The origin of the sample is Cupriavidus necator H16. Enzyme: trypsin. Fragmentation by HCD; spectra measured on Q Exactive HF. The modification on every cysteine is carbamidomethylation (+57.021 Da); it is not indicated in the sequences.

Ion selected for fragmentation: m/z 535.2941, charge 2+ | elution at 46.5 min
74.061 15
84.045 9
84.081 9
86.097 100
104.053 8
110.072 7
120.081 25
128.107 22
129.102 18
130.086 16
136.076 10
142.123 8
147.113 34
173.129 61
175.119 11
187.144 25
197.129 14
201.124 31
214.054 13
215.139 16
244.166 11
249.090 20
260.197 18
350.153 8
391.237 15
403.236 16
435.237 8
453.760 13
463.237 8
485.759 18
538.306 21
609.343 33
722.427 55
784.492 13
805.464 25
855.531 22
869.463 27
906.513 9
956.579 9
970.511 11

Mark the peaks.
y1 147.113, y2 260.197, y3 391.237, y4 538.306, y5 609.343, y6 722.427, y7 869.463, y7++ 435.237, y8 970.511, y8++ 485.759, b2 201.124, y1-H2O 129.102, y1-NH3 130.086, y7-CH4SO 805.464, y7-CH4SO++ 403.236, y8-CH4SO 906.513, y8-CH4SO++ 453.760, a2 173.129, internal-TM[Oxidation] 249.090, internal-AFM 350.153, internal-LAFM 463.237, immonium T 74.061, immonium K-NH3 84.081, immonium L/I 86.097, immonium M 104.053, immonium F 120.081

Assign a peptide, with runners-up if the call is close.
VTM[Oxidation]LAFMIK, probability 0.99